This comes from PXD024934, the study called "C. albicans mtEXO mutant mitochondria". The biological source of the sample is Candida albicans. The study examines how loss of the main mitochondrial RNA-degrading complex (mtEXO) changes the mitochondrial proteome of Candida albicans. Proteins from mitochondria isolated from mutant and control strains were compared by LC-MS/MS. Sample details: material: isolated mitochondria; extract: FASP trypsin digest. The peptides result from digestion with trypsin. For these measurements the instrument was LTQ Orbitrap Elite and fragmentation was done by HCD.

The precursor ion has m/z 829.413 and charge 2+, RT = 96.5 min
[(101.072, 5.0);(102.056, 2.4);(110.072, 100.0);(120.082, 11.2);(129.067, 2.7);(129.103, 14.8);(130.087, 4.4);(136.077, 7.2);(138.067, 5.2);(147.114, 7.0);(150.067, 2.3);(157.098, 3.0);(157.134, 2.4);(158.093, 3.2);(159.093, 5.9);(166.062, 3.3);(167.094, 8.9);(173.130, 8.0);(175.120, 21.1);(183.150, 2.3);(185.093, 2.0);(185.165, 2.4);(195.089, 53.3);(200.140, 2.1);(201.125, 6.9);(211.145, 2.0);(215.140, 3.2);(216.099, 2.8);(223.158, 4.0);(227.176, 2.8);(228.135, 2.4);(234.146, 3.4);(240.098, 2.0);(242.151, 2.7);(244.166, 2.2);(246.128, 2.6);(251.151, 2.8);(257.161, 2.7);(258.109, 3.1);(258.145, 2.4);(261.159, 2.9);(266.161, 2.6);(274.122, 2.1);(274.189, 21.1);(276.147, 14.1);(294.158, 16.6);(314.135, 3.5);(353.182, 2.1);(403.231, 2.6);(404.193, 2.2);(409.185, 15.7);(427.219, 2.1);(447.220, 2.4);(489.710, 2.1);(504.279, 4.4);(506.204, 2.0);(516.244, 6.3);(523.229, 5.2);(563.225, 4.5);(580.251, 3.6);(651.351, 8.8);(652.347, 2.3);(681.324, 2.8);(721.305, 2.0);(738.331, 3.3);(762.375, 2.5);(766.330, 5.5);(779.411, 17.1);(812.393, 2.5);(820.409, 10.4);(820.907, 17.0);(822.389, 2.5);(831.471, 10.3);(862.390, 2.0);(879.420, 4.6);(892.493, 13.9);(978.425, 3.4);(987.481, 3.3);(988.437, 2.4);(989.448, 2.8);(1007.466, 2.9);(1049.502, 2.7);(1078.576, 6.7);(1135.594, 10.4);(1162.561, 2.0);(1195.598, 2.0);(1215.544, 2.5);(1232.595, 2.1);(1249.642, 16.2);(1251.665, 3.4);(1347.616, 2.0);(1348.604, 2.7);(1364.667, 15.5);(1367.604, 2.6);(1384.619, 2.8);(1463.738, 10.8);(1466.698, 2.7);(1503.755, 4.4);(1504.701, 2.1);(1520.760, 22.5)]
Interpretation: HGVDNGWIQFTEVR (very strong)
Chemical formula: C74H108N22O22 | Theoretical neutral mass: 1656.8009 Da | Explained intensity: 73% | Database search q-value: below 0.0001 | From protein: Acyl-coenzyme A oxidase (PXP2, Q5AJD6) | Neutral mass: 1656.811 Da
Interpreted peaks: y1 = 175.120, y2 = 274.189, y3 = 403.231, y4 = 504.279, y5 = 651.351, y6 = 779.411, y7 = 892.493, y8 = 1078.576, y9 = 1135.594, y10 = 1249.642, y11 = 1364.667, y12 = 1463.738, y13 = 1520.760, b2 = 195.089, b3 = 294.158, b4 = 409.185, b5 = 523.229, b6 = 580.251, b7 = 766.330, b8 = 879.420, b9 = 1007.466, y1-NH3 = 158.093, y2-NH3 = 257.161, y6-NH3 = 762.375, b3-H2O = 276.147, b5-NH3 = 506.204, b6-NH3 = 563.225, b8-NH3 = 862.390, b12-NH3 = 1367.604, a2 = 167.094, a3 = 266.161, a7 = 738.331, precursor-H2O^2 = 820.409, precursor-NH3^2 = 820.907, int. GV-CO = 129.103, int. GV = 157.098, int. IQ = 242.151, Imm-Q = 101.072, Imm-E = 102.056, Imm-H = 110.072, Imm-F = 120.082, Imm-W = 159.093